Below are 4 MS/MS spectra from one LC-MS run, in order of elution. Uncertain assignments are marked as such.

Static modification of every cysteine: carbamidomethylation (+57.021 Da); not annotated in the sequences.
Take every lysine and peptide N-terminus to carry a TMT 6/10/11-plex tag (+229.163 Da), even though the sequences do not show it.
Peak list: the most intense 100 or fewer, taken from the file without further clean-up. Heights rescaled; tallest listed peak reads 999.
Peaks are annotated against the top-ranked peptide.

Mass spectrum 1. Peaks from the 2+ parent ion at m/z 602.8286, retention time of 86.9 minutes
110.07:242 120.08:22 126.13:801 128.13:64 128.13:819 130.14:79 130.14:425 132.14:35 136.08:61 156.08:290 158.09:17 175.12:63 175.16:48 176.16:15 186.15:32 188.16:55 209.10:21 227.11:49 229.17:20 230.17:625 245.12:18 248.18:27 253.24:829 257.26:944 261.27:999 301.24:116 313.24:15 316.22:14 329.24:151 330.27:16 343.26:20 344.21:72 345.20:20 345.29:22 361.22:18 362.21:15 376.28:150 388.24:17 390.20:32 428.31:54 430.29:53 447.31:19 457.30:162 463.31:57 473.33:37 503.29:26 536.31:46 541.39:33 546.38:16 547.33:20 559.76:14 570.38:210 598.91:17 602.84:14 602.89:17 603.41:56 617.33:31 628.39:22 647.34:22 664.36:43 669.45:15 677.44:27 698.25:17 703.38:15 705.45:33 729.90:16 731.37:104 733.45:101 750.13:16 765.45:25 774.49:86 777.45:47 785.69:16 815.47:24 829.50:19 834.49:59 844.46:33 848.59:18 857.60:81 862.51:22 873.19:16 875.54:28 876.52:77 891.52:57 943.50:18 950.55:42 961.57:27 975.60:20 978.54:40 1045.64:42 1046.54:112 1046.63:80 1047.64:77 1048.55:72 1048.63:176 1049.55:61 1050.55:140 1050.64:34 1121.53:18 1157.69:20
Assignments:
- y(1) +H, 156.08
- y(2) +A, 227.11
- b(1) +N, 344.21
- b(2) +I, 457.30
- b(3) +L, 570.38
- b(4) +Y, 733.45
- b(5) +T, 834.49
- b(6) +G, 891.52
- b(7) +S, 978.54
- y(2)-H2O, 209.10
- a(1), 316.22
- a(4), 705.45
- a(7), 950.55
- imm H, 110.07
- imm Y, 136.08
- intact tag, 230.17
- tag reporter, 126.13
- tag reporter, 128.13
- tag reporter, 128.13
- tag reporter, 130.14
- tag reporter, 130.14
Candidate: NILYTGSAH (prob. 90%)
Source protein: Eukaryotic translation elongation factor 1 epsilon-1 (MGAL_10B049813, A0A8B6BRW6)

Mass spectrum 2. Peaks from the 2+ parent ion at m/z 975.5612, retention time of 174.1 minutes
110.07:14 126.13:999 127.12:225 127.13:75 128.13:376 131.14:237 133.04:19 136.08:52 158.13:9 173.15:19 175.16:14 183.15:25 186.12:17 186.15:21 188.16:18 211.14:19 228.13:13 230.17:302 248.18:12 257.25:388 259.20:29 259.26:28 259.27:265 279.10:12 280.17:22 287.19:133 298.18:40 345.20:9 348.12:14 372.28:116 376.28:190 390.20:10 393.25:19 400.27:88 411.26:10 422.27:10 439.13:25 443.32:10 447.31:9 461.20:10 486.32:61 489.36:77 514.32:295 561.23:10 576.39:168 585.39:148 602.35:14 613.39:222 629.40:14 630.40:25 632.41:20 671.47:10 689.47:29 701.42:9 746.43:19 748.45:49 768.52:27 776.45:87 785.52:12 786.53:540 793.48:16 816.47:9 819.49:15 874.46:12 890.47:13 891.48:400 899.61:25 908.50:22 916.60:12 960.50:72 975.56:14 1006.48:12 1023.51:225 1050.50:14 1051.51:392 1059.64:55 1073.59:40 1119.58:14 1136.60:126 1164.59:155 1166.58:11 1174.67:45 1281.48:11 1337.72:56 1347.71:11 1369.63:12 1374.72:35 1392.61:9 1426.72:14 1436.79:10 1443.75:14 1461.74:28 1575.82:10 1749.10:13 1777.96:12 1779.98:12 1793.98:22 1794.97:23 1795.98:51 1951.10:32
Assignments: nothing assigned
Candidate: unidentified

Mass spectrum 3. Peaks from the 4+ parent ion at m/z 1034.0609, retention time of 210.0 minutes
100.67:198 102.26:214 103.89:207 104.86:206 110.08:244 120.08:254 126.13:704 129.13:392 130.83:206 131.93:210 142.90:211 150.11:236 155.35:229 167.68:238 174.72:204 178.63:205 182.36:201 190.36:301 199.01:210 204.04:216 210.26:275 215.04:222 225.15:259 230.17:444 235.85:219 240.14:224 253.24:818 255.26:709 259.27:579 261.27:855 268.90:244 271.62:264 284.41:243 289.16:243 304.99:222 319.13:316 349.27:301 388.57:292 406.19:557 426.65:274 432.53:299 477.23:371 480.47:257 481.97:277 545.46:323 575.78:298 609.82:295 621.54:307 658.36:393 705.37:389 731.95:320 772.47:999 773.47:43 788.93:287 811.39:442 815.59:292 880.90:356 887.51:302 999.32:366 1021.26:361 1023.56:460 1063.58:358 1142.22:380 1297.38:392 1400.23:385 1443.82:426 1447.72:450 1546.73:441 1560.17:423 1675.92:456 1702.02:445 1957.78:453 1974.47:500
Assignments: nothing assigned
Candidate: no confident match

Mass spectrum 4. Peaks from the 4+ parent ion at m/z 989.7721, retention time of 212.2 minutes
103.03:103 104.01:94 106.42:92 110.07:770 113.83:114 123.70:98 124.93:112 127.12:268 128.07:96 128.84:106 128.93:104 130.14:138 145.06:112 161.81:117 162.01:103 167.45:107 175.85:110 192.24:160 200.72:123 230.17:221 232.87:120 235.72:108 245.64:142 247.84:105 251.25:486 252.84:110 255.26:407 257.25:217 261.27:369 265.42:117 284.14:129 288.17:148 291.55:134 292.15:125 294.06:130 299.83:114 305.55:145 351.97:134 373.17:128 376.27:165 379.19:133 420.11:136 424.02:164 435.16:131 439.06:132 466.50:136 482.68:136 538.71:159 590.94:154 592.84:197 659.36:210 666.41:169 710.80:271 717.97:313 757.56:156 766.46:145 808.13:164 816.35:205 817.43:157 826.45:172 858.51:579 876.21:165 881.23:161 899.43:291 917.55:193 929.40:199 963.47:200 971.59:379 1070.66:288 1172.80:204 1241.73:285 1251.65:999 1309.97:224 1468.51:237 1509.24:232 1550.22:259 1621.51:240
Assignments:
- y(1) +K, 376.27
- y(4) +YNL, 766.46
- y(8), 1251.65
- b(6), 858.51
- b(7) +L, 971.59
- b(8) +V, 1070.66
- imm H, 110.07
- intact tag, 230.17
- tag reporter, 127.12
- tag reporter, 130.14
Candidate: VLSLTDLVFNHTATDTPWIVDHPECVYNLK (prob. 60%)

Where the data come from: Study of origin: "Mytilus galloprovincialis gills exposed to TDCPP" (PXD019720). Sample source (organism): Mytilus galloprovincialis. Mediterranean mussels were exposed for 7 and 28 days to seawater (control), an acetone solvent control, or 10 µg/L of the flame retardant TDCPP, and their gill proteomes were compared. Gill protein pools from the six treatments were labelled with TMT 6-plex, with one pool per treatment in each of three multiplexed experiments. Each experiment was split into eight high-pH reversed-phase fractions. Conditions of this sample: run type: fraction series; material: gills; mixed conditions: control, solvent control (acetone) and TDCPP 10 µg/L at 7 and 28 days; extract: high pH reversed-phase peptide fraction; fraction: fraction 7. Protease used: trypsin. Data were collected on LTQ Orbitrap Elite.